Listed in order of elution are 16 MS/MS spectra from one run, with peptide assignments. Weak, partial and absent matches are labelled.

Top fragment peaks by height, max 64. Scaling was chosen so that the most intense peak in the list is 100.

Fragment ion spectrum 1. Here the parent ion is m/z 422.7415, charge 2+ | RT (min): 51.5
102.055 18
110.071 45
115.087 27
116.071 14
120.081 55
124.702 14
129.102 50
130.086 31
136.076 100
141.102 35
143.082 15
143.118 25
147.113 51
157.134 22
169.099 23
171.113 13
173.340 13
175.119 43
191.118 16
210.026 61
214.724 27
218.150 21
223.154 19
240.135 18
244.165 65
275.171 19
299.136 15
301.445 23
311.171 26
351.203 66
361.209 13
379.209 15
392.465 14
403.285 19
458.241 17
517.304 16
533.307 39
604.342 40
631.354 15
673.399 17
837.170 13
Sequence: AAPAAAFPK picked at isotope +1 (98%)
Calculated monoisotopic mass: 842.4650 Da
Explained intensity: 42%
Bond coverage: 5 of 8
Precursor neutral mass: 843.468 Da (M+1 peak)
Assignments: 115.087 (a2), 120.081 (imm(F)), 129.102 (y1-H2O), 130.086 (y1-NH3), 143.082 (b2), 147.113 (y1), 240.135 (b3), 244.165 (y2), 311.171 (b4), 351.203 (y7^2), 458.241 (internal PAAAF), 533.307 (y5), 604.342 (y6)

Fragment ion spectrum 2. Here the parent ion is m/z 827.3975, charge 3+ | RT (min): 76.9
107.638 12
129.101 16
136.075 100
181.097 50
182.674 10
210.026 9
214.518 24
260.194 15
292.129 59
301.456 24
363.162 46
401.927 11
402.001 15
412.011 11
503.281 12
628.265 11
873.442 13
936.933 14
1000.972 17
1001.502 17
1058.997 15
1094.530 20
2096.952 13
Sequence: YQAVQQDLEEHHQQLENELK picked at isotope +1 (60%); or something else (40%)
Precursor neutral mass: 2479.171 Da (M+1 peak)
Assignments: 129.101 (y1-H2O), 136.075 (imm(Y)), 260.194 (y2), 292.129 (b2), 363.162 (b3), 503.281 (y4), 936.933 (y15-NH3^2), 1000.972 (y16-NH3^2), 1001.502 (y8), 1058.997 (y17^2), 1094.530 (y18^2)

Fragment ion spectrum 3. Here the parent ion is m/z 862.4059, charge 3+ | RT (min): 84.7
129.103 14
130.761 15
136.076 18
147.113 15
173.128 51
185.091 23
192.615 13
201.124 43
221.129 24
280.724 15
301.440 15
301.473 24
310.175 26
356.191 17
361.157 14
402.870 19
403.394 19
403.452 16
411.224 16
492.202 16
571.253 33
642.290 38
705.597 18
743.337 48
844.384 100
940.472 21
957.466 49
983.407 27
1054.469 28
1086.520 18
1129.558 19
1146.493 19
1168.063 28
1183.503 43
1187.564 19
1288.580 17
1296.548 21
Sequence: SIVQGC(+57.02)HNSAELTTEITTAC(+57.02)TYK picked at isotope +1 (99%)
Calculated monoisotopic mass: 2583.1945 Da
Explained intensity: 58%
Bond coverage: 13 of 22
Precursor neutral mass: 2584.196 Da (M+1 peak)
Assignments: 129.103 (y1-H2O), 136.076 (imm(Y)), 147.113 (y1), 173.128 (a2), 201.124 (b2), 310.175 (y2), 411.224 (y3), 571.253 (y4), 642.290 (y5), 743.337 (y6), 844.384 (y7), 957.466 (y8), 1054.469 (b10), 1086.520 (y9), 1183.503 (b11), 1187.564 (y10)

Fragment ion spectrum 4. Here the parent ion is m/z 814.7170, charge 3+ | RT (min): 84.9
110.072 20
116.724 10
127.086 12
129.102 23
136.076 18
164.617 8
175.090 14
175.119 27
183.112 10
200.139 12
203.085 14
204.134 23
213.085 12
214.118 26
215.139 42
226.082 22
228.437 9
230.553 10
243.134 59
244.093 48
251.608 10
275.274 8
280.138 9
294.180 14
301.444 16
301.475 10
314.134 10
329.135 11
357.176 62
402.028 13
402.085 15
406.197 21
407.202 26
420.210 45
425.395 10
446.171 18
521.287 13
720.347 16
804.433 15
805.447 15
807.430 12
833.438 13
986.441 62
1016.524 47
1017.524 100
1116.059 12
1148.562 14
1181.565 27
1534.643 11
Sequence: LENLPDTEDHETVDINSVSEGK picked at isotope +1 (90%)
Calculated monoisotopic mass: 2440.1242 Da
Explained intensity: 36%
Bond coverage: 8 of 21
Precursor neutral mass: 2441.129 Da (M+1 peak)
Assignments: 110.072 (imm(H)), 129.102 (y1-H2O), 204.134 (y2), 215.139 (a2), 243.134 (b2), 314.134 (internal PDT), 357.176 (b3), 420.210 (y4), 720.347 (y7), 833.438 (y8), 986.441 (y18^2), 1148.562 (y11)

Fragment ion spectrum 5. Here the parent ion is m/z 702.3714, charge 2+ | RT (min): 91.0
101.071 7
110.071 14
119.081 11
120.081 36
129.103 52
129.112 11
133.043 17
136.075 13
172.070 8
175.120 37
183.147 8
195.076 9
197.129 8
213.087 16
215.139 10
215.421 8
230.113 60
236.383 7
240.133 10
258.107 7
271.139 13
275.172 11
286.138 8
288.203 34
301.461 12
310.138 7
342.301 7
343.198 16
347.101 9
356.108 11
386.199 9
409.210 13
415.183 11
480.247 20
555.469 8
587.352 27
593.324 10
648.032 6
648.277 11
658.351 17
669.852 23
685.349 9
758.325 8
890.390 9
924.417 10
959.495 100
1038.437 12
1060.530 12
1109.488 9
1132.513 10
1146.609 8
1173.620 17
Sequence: TQLTPGFPEGSLR picked at isotope +1 (99%)
Calculated monoisotopic mass: 1401.7252 Da
Explained intensity: 48%
Bond coverage: 6 of 12
Precursor neutral mass: 1402.728 Da (M+1 peak)
Assignments: 101.071 (imm(Q)), 120.081 (imm(F)), 129.112 (imm(R)), 175.120 (y1), 197.129 (internal LT-H2O), 213.087 (b2-NH3), 215.139 (internal LT), 230.113 (b2), 288.203 (y2), 343.198 (b3), 480.247 (y9^2), 658.351 (y6), 959.495 (y9), 1060.530 (y10), 1173.620 (y11)

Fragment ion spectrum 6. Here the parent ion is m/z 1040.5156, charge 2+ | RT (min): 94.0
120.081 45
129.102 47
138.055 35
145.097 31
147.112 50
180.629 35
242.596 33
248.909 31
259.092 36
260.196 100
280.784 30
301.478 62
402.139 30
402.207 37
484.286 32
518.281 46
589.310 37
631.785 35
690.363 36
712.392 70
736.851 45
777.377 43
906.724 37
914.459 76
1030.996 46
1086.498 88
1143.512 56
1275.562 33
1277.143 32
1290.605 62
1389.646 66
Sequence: IVDRIDSDGDGFVTAEELK picked at isotope +1 (99%)
Calculated monoisotopic mass: 2078.0168 Da
Explained intensity: 65%
Bond coverage: 11 of 18
Precursor neutral mass: 2079.017 Da (M+1 peak)
Assignments: 120.081 (imm(F)), 129.102 (y1-H2O), 147.112 (y1), 259.092 (internal EE), 260.196 (y2), 484.286 (b4), 518.281 (y4), 589.310 (y5), 690.363 (y6), 712.392 (b6), 736.851 (b14-H2O^2), 914.459 (b8), 1030.996 (p-H2O^2), 1086.498 (b10), 1143.512 (b11), 1290.605 (b12), 1389.646 (b13)

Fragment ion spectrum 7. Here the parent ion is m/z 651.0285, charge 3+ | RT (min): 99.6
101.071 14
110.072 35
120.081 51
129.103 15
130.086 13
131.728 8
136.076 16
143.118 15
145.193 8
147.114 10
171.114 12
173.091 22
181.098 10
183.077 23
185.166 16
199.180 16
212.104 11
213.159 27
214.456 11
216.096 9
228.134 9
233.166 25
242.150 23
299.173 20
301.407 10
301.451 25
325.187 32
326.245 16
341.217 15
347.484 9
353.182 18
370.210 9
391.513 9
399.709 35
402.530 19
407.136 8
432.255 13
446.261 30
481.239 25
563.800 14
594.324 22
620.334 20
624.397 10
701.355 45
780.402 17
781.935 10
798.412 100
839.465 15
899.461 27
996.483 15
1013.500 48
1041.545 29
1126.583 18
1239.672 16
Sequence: EAGLQLVLINTPPGDREK picked at isotope +1 (90%)
Calculated monoisotopic mass: 1949.0582 Da
Explained intensity: 65%
Bond coverage: 8 of 17
Precursor neutral mass: 1950.064 Da (M+1 peak)
Assignments: 101.071 (imm(Q)), 129.103 (y1-H2O), 130.086 (y1-NH3), 143.118 (internal GL-CO), 147.114 (y1), 171.114 (internal GL), 173.091 (a2), 183.077 (b2-H2O), 185.166 (internal LV-CO), 213.159 (internal LV), 216.096 (internal NT), 228.134 (internal IN), 242.150 (internal LQ), 299.173 (internal GLQ), 326.245 (internal LVL), 341.217 (internal QLV), 353.182 (b4-H2O), 370.210 (internal AGLQ), 399.709 (y7^2), 432.255 (y3), 481.239 (b5-H2O), 563.800 (y10^2), 594.324 (b6-H2O), 620.334 (y11^2), 701.355 (y6), 780.402 (y7-H2O), 781.935 (y14-NH3^2), 798.412 (y7), 899.461 (y8), 996.483 (y9-NH3), 1013.500 (y9), 1126.583 (y10), 1239.672 (y11)

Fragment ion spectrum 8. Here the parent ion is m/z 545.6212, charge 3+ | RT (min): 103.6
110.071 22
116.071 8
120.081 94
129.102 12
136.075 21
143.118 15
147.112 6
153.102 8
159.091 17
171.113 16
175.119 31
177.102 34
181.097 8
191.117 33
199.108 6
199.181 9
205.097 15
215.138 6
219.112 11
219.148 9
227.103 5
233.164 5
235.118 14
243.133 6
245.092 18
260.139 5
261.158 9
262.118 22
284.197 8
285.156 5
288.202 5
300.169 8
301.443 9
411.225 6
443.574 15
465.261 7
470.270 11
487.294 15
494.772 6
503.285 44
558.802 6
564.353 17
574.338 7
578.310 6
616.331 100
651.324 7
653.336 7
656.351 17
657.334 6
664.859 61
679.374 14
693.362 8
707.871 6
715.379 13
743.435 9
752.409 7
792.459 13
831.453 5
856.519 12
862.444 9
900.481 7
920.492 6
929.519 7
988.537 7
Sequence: GFTPPEPLRFPGYR picked at isotope +1 (90%)
Calculated monoisotopic mass: 1632.8413 Da
Explained intensity: 52%
Bond coverage: 5 of 13
Precursor neutral mass: 1633.842 Da (M+1 peak)
Assignments: 120.081 (imm(F)), 136.075 (imm(Y)), 171.113 (internal TP-CO), 175.119 (y1), 177.102 (a2), 181.097 (internal TP-H2O), 199.108 (internal TP), 205.097 (b2), 227.103 (internal PE), 443.574 (y11^3), 494.772 (y8-NH3^2), 503.285 (y8^2), 558.802 (y9-H2O^2), 616.331 (y10^2), 656.351 (y11-NH3^2), 664.859 (y11^2), 715.379 (y12^2), 988.537 (y8-NH3)

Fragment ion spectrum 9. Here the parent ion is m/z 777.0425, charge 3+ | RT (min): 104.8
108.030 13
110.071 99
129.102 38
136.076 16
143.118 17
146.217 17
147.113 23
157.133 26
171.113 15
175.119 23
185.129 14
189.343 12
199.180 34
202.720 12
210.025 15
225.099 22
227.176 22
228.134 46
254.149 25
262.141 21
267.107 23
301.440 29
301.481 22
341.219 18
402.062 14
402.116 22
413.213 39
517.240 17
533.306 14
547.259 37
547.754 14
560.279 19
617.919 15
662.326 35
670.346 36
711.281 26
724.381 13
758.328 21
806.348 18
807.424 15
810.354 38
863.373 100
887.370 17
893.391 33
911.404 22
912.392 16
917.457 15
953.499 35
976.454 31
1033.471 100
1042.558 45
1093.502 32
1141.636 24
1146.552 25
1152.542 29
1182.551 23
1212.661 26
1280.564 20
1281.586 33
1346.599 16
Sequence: ALC(+57.02)NHDVTVTAIGIGDMFHEK picked at isotope +1 (99%)
Calculated monoisotopic mass: 2327.1038 Da
Explained intensity: 55%
Bond coverage: 12 of 20
Precursor neutral mass: 2328.106 Da (M+1 peak)
Assignments: 110.071 (imm(H)), 129.102 (y1-H2O), 143.118 (internal IG-CO), 147.113 (y1), 157.133 (a2), 171.113 (internal IG), 185.129 (b2), 228.134 (internal GIG), 267.107 (internal HE), 341.219 (internal IGIG), 413.213 (y3), 517.240 (y9^2), 547.259 (b10-H2O^2), 547.754 (b10-NH3^2), 560.279 (y4), 711.281 (b6), 724.381 (b14-H2O^2), 806.348 (y6), 810.354 (b7), 863.373 (y7), 893.391 (b8-H2O), 911.404 (b8), 976.454 (y8), 1033.471 (y9), 1093.502 (b10-H2O), 1146.552 (y10), 1182.551 (b11)

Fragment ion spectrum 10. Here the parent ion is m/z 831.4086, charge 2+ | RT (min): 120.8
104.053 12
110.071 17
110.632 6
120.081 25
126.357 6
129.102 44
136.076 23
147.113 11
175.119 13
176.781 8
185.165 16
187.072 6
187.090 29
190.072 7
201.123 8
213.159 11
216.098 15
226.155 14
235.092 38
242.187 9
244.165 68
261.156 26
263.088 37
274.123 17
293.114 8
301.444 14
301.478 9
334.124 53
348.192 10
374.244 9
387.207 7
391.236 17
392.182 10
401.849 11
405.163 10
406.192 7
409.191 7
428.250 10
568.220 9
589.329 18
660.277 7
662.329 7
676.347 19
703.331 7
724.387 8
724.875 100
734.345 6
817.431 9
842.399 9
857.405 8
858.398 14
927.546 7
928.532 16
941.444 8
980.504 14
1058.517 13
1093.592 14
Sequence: MMAAYLYEVSQLKN picked at isotope +1 (99%)
Calculated monoisotopic mass: 1659.8001 Da
Explained intensity: 34%
Bond coverage: 9 of 13
Precursor neutral mass: 1660.803 Da (M+1 peak)
Assignments: 104.053 (imm(M)), 136.076 (imm(Y)), 235.092 (a2), 261.156 (y2), 263.088 (b2), 274.123 (internal MAA), 334.124 (b3), 348.192 (internal AYL), 374.244 (y3), 392.182 (internal YEV), 405.163 (b4), 428.250 (internal VSQL), 568.220 (b5), 589.329 (y5), 817.431 (y7), 980.504 (y8), 1093.592 (y9)

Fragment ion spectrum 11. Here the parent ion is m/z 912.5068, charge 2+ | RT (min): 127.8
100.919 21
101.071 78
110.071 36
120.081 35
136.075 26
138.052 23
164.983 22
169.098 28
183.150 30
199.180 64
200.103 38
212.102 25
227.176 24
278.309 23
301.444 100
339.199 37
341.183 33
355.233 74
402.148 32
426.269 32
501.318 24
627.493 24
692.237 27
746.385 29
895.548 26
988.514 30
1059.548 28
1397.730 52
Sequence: LLQAPLQAELGEQVWK picked at isotope +1 (90%)
Calculated monoisotopic mass: 1821.9989 Da
Explained intensity: 40%
Bond coverage: 6 of 15
Precursor neutral mass: 1822.999 Da (M+1 peak)
Assignments: 101.071 (imm(Q)), 199.180 (a2), 227.176 (b2), 355.233 (b3), 426.269 (b4), 746.385 (y6), 988.514 (y8), 1059.548 (y9), 1397.730 (y12)

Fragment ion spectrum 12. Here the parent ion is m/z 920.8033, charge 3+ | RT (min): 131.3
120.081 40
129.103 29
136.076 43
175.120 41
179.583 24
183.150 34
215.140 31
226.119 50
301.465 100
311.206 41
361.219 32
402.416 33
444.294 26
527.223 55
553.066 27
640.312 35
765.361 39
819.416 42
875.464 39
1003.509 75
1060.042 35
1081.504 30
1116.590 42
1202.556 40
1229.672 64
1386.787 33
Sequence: LPGAWDPAAHQGGDGVLLEGELVDVSR picked at isotope +2 (60%); or something else (40%)
Precursor neutral mass: 2759.388 Da (M+2 peak)
Assignments: 175.120 (y1), 183.150 (a2), 226.119 (internal PGA), 361.219 (y3), 527.223 (internal PGAWD), 640.312 (b6), 765.361 (b16^2), 1003.509 (y9), 1060.042 (y21^2), 1116.590 (y10), 1229.672 (y11)

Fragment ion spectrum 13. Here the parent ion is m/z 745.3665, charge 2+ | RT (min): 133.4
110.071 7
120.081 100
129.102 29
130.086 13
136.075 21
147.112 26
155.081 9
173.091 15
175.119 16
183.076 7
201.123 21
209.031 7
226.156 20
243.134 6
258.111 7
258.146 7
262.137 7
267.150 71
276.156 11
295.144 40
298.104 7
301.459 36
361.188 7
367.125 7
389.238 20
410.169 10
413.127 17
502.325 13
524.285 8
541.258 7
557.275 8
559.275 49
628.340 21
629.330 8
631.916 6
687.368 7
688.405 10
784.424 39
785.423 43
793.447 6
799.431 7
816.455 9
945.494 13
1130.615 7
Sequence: EADDLEQWILEK picked at isotope +1 (99%)
Calculated monoisotopic mass: 1487.7144 Da
Explained intensity: 26%
Bond coverage: 7 of 11
Precursor neutral mass: 1488.718 Da (M+1 peak)
Assignments: 129.102 (y1-H2O), 130.086 (y1-NH3), 147.112 (y1), 173.091 (a2), 183.076 (b2-H2O), 258.146 (y2-H2O), 276.156 (y2), 298.104 (b3-H2O), 389.238 (y3), 413.127 (b4-H2O), 502.325 (y4), 557.275 (internal LEQW), 688.405 (y5), 799.431 (y6-NH3), 816.455 (y6), 945.494 (y7)

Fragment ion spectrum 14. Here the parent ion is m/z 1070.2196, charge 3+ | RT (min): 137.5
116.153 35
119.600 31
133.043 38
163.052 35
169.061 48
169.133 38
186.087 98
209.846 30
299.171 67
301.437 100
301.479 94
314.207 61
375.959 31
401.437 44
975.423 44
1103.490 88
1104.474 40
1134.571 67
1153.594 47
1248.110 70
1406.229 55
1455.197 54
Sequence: GQIVDTVVQEQRPSVLLELGAYC(+57.02)GYSAVR picked at isotope +1 (60%); or something else (40%)
Precursor neutral mass: 3207.637 Da (M+1 peak)
Assignments: 133.043 (imm(C(cam))), 169.061 (b2-NH3), 186.087 (b2), 299.171 (b3), 975.423 (y8), 1103.490 (y10), 1134.571 (y20^2)

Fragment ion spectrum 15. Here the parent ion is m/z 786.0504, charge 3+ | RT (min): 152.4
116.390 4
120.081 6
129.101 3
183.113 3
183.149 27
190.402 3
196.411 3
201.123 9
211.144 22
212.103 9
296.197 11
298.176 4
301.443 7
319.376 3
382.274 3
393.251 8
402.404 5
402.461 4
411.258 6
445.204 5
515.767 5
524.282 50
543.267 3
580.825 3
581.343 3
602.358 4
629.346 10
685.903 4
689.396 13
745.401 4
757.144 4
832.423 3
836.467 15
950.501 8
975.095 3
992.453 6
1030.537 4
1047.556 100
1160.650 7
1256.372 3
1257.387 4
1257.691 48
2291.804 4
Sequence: no confident match
Precursor neutral mass: 2355.129 Da

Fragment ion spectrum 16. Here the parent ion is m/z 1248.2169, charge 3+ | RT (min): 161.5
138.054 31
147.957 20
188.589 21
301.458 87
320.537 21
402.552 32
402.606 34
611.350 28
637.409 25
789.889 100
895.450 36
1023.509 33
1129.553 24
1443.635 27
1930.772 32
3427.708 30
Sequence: GGYYYYHNLETQEGGWDEPPDFVQNFMQLSR picked at isotope +2 (50%); or GGYYYYHN(+0.98)LETQEGGWDEPPDFVQNFMQLSR picked at isotope +1 (5%); or something else (45%)
Precursor neutral mass: 3741.629 Da (M+2 peak)
Assignments under the best match: 789.889 (y13^2), 895.450 (y7), 1023.509 (y8)

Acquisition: Species: Sus scrofa domesticus. The protease used was trypsin. The fragmentation method was HCD, and the measurements were made on Q Exactive HF.